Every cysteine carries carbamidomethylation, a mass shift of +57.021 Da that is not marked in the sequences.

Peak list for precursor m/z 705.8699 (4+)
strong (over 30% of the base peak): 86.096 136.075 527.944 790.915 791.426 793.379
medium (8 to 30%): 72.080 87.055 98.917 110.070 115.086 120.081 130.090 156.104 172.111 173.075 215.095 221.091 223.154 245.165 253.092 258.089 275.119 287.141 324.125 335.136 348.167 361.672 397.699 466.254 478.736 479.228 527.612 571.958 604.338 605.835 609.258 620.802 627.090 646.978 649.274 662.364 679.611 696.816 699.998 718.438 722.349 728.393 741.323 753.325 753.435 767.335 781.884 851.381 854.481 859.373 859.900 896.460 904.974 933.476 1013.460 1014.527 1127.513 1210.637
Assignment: DHAEVGLAYGNLPCIGAEVHLPFGGVK
Assignment confidence: 0.90
Modifications: only the fixed ones; Calculated monoisotopic mass: 2819.4065 Da; Mass error: +15.6 ppm; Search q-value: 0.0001; Protein match: Aldehyde dehydrogenase (putA, I3R3V2); Residues: 436-462; Observed mass: 2819.450 Da; Residues the ladder does not order: D1-H2, E4-G6, P13-C14, G16-V19, H20-L21, P22-K27
Marked peaks: imm. L/I = 86.096; y(15)^2 = 790.915; imm. Y = 136.075; b(8) = 793.379; imm. H = 110.070; imm. F = 120.081; y(6) = 604.338; b(7) = 722.349; int(PC) = 258.089; y(15)^3 = 527.612; b(9)^2 = 478.736; b(11) = 1127.513; imm. N = 87.055; int(YG) = 221.091; y(8) = 854.481; b(6) = 609.258; y(19)^2 = 1014.527; b(7)^2 = 361.672; int(YGN) = 335.136; y(12)^2 = 605.835; y(12) = 1210.637; b(12)^2 = 620.802; b(2) = 253.092; b(10) = 1013.460; imm. V = 72.080; y(13)^2 = 662.364; b(3) = 324.125

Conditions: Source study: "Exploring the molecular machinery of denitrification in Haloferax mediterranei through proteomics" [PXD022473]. Sample from Haloferax mediterranei ATCC 33500. Conditions of this sample: strain: R-4 (ATCC 33500); material: membrane fraction (detergent micelles); genotype: wild type; treatment: anaerobic with 50 mM nitrate (denitrifying); time: 6 days anaerobic incubation; medium: 20% salt water with 0.5% yeast extract; extract: Triton X-100 solubilised membrane proteins; method: reversed-phase peptide LC, positive ESI QTOF, Auto MS/MS. Digest: trypsin. These are CID spectra.